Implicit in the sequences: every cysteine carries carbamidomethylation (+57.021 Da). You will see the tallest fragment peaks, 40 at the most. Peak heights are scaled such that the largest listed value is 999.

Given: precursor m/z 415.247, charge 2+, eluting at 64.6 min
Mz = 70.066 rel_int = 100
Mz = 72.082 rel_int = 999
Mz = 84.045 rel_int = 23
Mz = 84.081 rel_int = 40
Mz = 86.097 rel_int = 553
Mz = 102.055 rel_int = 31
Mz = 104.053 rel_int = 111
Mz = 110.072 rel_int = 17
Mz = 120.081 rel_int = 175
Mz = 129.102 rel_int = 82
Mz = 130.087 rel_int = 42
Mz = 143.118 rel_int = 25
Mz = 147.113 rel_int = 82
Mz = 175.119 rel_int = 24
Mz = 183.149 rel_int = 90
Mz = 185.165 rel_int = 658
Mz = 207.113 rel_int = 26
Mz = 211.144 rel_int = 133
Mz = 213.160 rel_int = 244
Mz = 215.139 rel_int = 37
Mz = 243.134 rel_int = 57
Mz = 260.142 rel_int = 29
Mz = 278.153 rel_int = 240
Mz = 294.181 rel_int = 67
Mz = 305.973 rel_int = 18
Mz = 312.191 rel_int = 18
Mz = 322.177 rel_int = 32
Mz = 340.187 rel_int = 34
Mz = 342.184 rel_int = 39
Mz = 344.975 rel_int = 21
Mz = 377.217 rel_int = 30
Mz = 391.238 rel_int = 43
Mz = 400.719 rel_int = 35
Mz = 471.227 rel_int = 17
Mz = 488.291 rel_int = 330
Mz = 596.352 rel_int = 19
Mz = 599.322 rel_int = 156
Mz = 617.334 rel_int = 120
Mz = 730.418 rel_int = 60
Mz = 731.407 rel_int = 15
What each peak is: 70.066 [imm. P], 72.082 [imm. V], 84.045 [imm. E-18], 84.081 [imm. K-17], 86.097 [imm. L/I], 102.055 [imm. E], 104.053 [imm. M], 129.102 [y1-18], 130.087 [y1-17], 147.113 [y1], 183.149 [int PI-28], 185.165 [a2], 211.144 [int PI], 213.160 [b2], 215.139 [int LE-28], 243.134 [int LE], 260.142 [y2-18], 278.153 [y2], 322.177 [int LEP-18], 340.187 [int LEP], 342.184 [int PIM], 391.238 [y3], 471.227 [int EPIM], 488.291 [y4], 599.322 [y5-18], 617.334 [y5], 730.418 [y6]
First choice: VLEPIMK (prob. 99%)
Bond coverage: 6 of 6; Source protein: Elongation factor G 1 (fusA, Q9HWD2); Species: Pseudomonas aeruginosa; Observed mass: 828.479 Da; Order taken from the database: none

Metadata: Species sampled: Pseudomonas aeruginosa PAO1. The sample: strain: PAO1; material: cell lysate; medium: iron-starvation medium. The peptides come from proteins digested with trypsin. The experiment used Q Exactive as its mass spectrometer.